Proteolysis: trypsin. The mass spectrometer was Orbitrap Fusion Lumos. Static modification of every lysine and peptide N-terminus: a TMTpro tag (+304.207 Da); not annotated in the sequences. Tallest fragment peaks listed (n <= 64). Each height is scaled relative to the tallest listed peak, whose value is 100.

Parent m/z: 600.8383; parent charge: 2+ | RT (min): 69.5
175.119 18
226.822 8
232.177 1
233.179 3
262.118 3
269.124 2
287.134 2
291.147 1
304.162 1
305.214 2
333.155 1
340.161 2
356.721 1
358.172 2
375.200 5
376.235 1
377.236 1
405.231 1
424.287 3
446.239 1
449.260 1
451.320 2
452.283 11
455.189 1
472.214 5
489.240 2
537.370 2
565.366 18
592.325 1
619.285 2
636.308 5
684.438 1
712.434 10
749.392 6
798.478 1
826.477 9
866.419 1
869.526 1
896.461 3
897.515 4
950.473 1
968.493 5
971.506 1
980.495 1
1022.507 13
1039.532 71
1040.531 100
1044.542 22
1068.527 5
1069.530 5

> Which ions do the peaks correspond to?
175.12 = y1 +R | 304.16 = y2 +E | 375.20 = y3 +A | 489.24 = y4 +N | 636.31 = y5 +F | 749.39 = y6 +I | 452.28 = b1 +F | 565.37 = b2 +I | 712.43 = b3 +F | 826.48 = b4 +N | 897.52 = b5 +A | 287.13 = y2-NH3 | 358.17 = y3-NH3 | 472.21 = y4-NH3 | 619.29 = y5-NH3 | 424.29 = a1 | 537.37 = a2 | 684.44 = a3 | 798.48 = a4 | 592.33 = precursor-NH3++ | 333.16 = internal-FNA | 446.24 = internal-IFNA | 305.21 = tag ion

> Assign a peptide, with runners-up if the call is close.
- FIFNAER (99%)

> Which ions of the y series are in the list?
y1, y2, y3, y4, y5 and y6.

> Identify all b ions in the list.
b1, b2, b3, b4 and b5.

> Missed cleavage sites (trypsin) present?
It has none.

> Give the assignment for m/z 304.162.
It is y2 at m/z 304.162: the last 2 residues (ER), charge 1+.